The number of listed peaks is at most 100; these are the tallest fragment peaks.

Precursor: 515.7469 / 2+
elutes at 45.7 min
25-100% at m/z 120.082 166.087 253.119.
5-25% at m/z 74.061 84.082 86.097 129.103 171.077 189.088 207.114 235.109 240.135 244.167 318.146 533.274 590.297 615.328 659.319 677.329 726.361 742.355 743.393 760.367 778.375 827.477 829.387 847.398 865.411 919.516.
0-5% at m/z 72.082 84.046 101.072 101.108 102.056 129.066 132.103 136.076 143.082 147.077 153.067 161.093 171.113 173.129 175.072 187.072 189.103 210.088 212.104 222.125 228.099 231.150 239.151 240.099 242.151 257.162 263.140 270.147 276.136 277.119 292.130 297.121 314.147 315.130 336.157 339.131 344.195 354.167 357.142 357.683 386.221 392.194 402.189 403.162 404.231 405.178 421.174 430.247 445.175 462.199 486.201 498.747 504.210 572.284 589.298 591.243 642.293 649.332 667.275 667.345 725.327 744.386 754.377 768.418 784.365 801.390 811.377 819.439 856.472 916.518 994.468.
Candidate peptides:
#1 KQFEGSTSF, 99%
Modified residues: none
Elemental formula: C46H67N11O16
Monoisotopic mass: 1029.4767 Da
Error: +2.4 ppm
Share of listed intensity explained: 63%
Backbone bonds with an ion: 7 of 8
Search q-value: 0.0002
Species: Homo sapiens
Precursor neutral mass: 1029.479 Da
Residues whose order the peaks leave open: K1-Q2
Peak annotations: y1 at 166.09; immonium F at 120.08; y2 at 253.12; b7-H2O at 760.37; immonium K-NH3 at 84.08; b8-H2O at 847.40; b7 at 778.38; b8 at 865.41; b6 at 677.33; b5 at 590.30; b6-H2O at 659.32; y2-H2O at 235.11; b4 at 533.27; immonium T at 74.06; int ST at 189.09; b2-NH3 at 240.14; int ST-H2O at 171.08; b3 at 404.23; b2-H2O at 239.15; b2 at 257.16; int QFE at 405.18; immonium Q at 101.07; int FE at 277.12; int ST-CO at 161.09; int FEGS at 421.17; int QFEG at 462.20; immonium E at 102.06; a6 at 649.33; int QF at 276.14; immonium E-H2O at 84.05; a1 at 101.11; b5-H2O at 572.28; y3 at 354.17; y3-H2O at 336.16; b3-H2O at 386.22; int EG at 187.07

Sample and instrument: This sample is of Homo sapiens origin. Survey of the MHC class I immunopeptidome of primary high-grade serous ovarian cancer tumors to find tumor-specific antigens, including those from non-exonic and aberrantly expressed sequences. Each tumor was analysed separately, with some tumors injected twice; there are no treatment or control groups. Experimental condition: material: ovarian tumor tissue; clinical group: high-grade serous ovarian carcinoma; extract: MHC class I immunoprecipitated peptides (W6/32). These peptides were analyzed without prior protease digestion. These spectra were measured on Q Exactive HF.